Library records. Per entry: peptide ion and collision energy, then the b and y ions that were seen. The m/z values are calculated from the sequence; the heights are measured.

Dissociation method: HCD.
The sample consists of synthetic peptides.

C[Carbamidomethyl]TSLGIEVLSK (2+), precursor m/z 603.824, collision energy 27
147.113/80 <y1>|234.145/220 <y2>|262.086/599 <b2>|347.229/200 <y3>
349.118/230 <b3>|429.768/20 <y8^2>|446.297/120 <y4>|462.202/40 <b4>
519.223/40 <b5>|575.340/250 <y5>|632.307/20 <b6>|688.424/140 <y6>
745.445/999 <y7>|761.350/20 <b7>|858.529/310 <y8>|860.418/30 <b8>
945.562/929 <y9>|1046.609/100 <y10>

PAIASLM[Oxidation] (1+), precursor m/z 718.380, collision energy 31
166.053/609 <y1>|169.097/869 <b2>|279.137/460 <y2>|282.181/999 <b3>
353.218/559 <b4>|366.169/370 <y3>|437.206/400 <y4>|440.250/579 <b5>
553.334/180 <b6>

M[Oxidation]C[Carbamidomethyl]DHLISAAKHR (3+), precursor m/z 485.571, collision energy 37
156.593/30 <y2^2>|175.119/519 <y1>|220.640/30 <y3^2>|256.159/40 <y4^2>
280.583/40 <b4^2>|308.073/30 <b2>|312.178/320 <y2>|335.193/110 <y6^2>
391.735/40 <y7^2>|423.100/90 <b3>|440.273/280 <y3>|511.310/360 <y4>
516.807/30 <y9^2>|560.159/340 <b4>|582.347/300 <y5>|669.379/999 <y6>
673.243/170 <b5>|782.463/330 <y7>|895.547/150 <y8>

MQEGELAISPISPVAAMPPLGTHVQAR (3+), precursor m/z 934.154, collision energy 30
175.119/30 <y1>|260.106/100 <b2>|374.215/30 <y3>|389.149/50 <b3>
489.778/100 <y9^2>|538.304/500 <y10^2>|575.213/30 <b5>|610.342/20 <y5>
688.297/30 <b6>|759.334/90 <b7>|768.411/60 <y7>|772.922/30 <y15^2>
816.438/40 <y16^2>|872.418/100 <b8>|881.495/20 <y8>|921.506/50 <y18^2>
959.450/50 <b9>|965.022/60 <y19^2>|978.548/140 <y9>|1021.564/30 <y20^2>
1057.083/10 <y21^2>|1075.601/999 <y10>|1113.625/10 <y22^2>|1169.587/10 <b11>
1206.641/120 <y11>|1256.619/40 <b12>|1277.678/110 <y12>|1348.715/50 <y13>
1544.837/80 <y15>|1631.869/30 <y16>

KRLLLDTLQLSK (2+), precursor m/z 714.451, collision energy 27
147.113/370 <y1>|234.145/989 <y2>|285.203/140 <b2>|347.229/659 <y3>
398.287/50 <b3>|420.769/30 <b7^2>|475.287/210 <y4>|477.311/110 <b8^2>
511.371/110 <b4>|541.340/769 <b9^2>|588.372/60 <y5>|597.882/759 <b10^2>
624.456/210 <b5>|641.398/709 <b11^2>|650.403/450 <y11^2>|689.419/839 <y6>
739.482/999 <b6>|804.446/120 <y7>|840.530/70 <b7>|917.530/70 <y8>
953.614/320 <b8>|1030.614/40 <y9>|1081.673/549 <b9>|1143.698/130 <y10>
1194.757/430 <b10>|1281.789/130 <b11>|1299.799/70 <y11>

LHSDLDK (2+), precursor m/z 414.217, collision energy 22
147.113/180 <y1>|251.150/579 <b2>|262.140/50 <y2>|338.182/30 <b3>
357.674/999 <y6^2>|375.224/140 <y3>|453.209/50 <b4>|566.293/30 <b5>
577.283/779 <y5>|681.320/170 <b6>|714.342/120 <y6>

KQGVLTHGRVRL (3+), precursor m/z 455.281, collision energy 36
132.102/30 <y1>|257.161/80 <b2>|369.230/110 <y6^2>|387.271/40 <y3>
411.235/90 <b8^2>|419.754/210 <y7^2>|476.296/170 <y8^2>|489.286/90 <b9^2>
525.830/90 <y9^2>|526.335/70 <b5>|554.341/999 <y10^2>|618.370/819 <y11^2>
737.453/60 <y6>|821.463/280 <b8>|838.501/120 <y7>|951.585/50 <y8>

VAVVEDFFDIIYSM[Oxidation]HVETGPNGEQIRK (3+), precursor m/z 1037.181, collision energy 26
147.113/67 <y1>|171.113/577 <b2>|270.181/955 <b3>|369.250/222 <b4>
498.292/67 <b5>|613.319/111 <b6>|614.818/67 <y11^2>|664.352/44 <y12^2>
730.421/44 <y6>|732.881/89 <y13^2>|760.388/89 <b7>|806.399/44 <y14^2>
849.915/133 <y15^2>|931.447/289 <y16^2>|941.458/89 <b16^2>|987.989/289 <y17^2>
1022.483/111 <b9>|1044.531/311 <y18^2>|1099.585/67 <y10>|1102.044/444 <y19^2>
1175.578/577 <y20^2>|1228.628/178 <y11>|1249.113/333 <y21^2>|1306.626/710 <y22^2>
1327.696/67 <y12>|1371.147/999 <y23^2>|1420.682/644 <y24^2>|1470.216/155 <y25^2>

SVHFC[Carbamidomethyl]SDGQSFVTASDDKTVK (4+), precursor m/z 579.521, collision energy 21
147.113/40 <y1>|159.113/20 <y4^3>|187.108/20 <b2>|295.679/20 <y5^2>
316.136/20 <b5^2>|324.167/20 <b3>|359.652/30 <b6^2>|404.215/80 <y11^3>
417.166/180 <b7^2>|432.227/30 <y8^2>|433.226/90 <y12^3>|445.677/120 <b8^2>
471.235/20 <b4>|475.912/30 <y13^3>|482.751/230 <y9^2>|494.919/50 <y14^3>
509.706/150 <b9^2>|532.285/450 <y10^2>|553.222/80 <b10^2>|562.272/40 <y16^3>
605.819/400 <y11^2>|626.756/20 <b11^2>|631.266/50 <b5>|649.335/999 <y12^2>
710.325/30 <y19^3>|713.365/110 <y13^2>|718.298/50 <b6>|741.875/210 <y14^2>
792.410/40 <y7>|799.389/80 <y15^2>|833.325/110 <b7>|842.905/30 <y16^2>
863.447/30 <y8>|890.346/70 <b8>|964.495/40 <y9>|1018.405/70 <b9>
1105.437/20 <b10>

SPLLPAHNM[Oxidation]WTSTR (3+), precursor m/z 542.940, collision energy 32
175.119/30 <y1>|185.092/220 <b2>|298.176/240 <b3>|363.199/50 <y3>
411.260/40 <b4>|464.246/80 <y4>|524.735/360 <y8^2>|560.254/100 <y9^2>
608.780/999 <y10^2>|650.326/110 <y5>|665.322/320 <y11^2>|721.864/100 <y12^2>
770.390/10 <y13^2>|797.361/40 <y6>|911.404/140 <y7>|1048.463/40 <y8>
1119.500/50 <y9>|1216.553/60 <y10>

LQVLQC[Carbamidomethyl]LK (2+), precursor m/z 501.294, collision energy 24
147.113/40 <y1>|242.150/969 <b2>|260.197/20 <y2>|331.189/20 <y5^2>
341.218/220 <b3>|380.723/10 <y6^2>|420.228/90 <y3>|444.752/90 <y7^2>
454.302/20 <b4>|548.286/140 <y4>|661.370/390 <y5>|760.439/999 <y6>
888.497/50 <y7>

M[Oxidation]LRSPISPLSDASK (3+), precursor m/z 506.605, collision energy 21
301.160/120 <b5^2>|305.182/20 <y3>|357.702/240 <b6^2>|359.193/999 <y7^2>
401.218/559 <b7^2>|402.709/579 <y8^2>|420.209/20 <y4>|449.744/60 <b8^2>
504.260/20 <b4>|506.286/70 <b9^2>|507.241/160 <y5>|620.325/80 <y6>
629.344/20 <y12^2>|714.397/350 <b6>|717.378/569 <y7>|801.429/330 <b7>
804.410/350 <y8>

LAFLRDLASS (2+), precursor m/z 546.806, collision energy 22
106.050/240 <y1>|185.128/460 <b2>|193.082/839 <y2>|264.119/90 <y3>
332.197/120 <b3>|415.250/70 <b7^2>|445.281/70 <b4>|450.769/180 <b8^2>
454.745/320 <y8^2>|494.285/450 <b9^2>|648.331/140 <y6>|761.415/190 <y7>
829.493/300 <b7>|900.530/999 <b8>|908.484/589 <y8>|979.521/110 <y9>
987.562/140 <b9>